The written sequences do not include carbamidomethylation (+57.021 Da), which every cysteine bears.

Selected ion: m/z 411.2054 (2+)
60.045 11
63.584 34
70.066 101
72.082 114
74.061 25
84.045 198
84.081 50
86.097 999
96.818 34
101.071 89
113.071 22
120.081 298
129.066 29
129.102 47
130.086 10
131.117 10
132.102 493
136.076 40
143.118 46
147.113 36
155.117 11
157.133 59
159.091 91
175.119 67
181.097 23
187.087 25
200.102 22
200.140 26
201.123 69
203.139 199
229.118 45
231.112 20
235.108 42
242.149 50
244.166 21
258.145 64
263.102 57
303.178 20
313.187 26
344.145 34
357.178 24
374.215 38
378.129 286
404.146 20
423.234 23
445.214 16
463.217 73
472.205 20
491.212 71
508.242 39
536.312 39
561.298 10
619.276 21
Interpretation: FDDLQAL
Est. probability: 90%
Formula: C37H56N8O13 | Calculated mass: 820.3967 Da | Cleavages seen: 5 of 6 | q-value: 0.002 | Measured neutral mass: 820.396 Da
Matched peaks:
  132.102 y1+
  203.139 y2+
  263.102 b2+
  378.129 b3+
  491.212 b4+
  619.276 b5+
  313.187 y3-H2O+
  235.108 a2+
  463.217 a4+
  200.102 int. QA
  201.123 int. DL-CO
  229.118 int. DL
  242.149 int. LQ
  344.145 int. DDL
  357.178 int. DLQ
  472.205 int. DDLQ
  84.045 immonium Q-NH3
  86.097 immonium L/I
  101.071 immonium Q
  120.081 immonium F

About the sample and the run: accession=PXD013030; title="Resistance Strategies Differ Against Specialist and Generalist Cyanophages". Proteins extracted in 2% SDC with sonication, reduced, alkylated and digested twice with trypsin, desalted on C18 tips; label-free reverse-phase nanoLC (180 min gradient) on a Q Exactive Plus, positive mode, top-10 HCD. Sample details: organism: Synechococcus; treatment: cyanophage infection. The digest was prepared with trypsin. Dissociation method: HCD.